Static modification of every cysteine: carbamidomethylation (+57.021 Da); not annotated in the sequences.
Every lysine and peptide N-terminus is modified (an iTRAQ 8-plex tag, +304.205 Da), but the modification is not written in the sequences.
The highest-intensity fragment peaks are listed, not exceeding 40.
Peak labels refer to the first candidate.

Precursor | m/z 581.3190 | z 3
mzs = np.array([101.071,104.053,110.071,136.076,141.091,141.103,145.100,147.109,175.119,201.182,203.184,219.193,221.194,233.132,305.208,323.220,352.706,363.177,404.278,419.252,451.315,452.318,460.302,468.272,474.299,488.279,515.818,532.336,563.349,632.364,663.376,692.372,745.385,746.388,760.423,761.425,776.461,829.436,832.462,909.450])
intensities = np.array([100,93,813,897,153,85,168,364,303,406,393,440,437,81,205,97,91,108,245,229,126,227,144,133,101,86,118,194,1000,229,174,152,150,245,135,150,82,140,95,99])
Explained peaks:
* 110.071 = immonium H
* 175.119 = y(1)
* 419.252 = b(1)
* 532.336 = b(2)
* 663.376 = b(3)
* 692.372 = y(5)
* 829.436 = y(6)
* 101.071 = immonium Q
* 104.053 = immonium M
* 776.461 = b(4)
Matches:
1) NLMLHHEFLQR	0.99
Mods: only the fixed ones
Elemental formula: C71[13C]7H124N23[15N]O19S
Theoretical neutral mass: 1740.9400 Da
Share of listed intensity explained: 24%
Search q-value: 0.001
Precursor neutral mass: 1740.935 Da
Stretches of unproven order: E7-Q10

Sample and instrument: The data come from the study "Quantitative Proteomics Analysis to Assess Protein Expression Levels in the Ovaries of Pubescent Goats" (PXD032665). In terms of species, the sample is from Capra hircus. Recorded for this sample: strain: Anhui white goat; material: ovary; itraq mix: prepubertal and pubertal ovaries. Proteolytic enzyme: trypsin. Acquisition instrument: Q Exactive HF.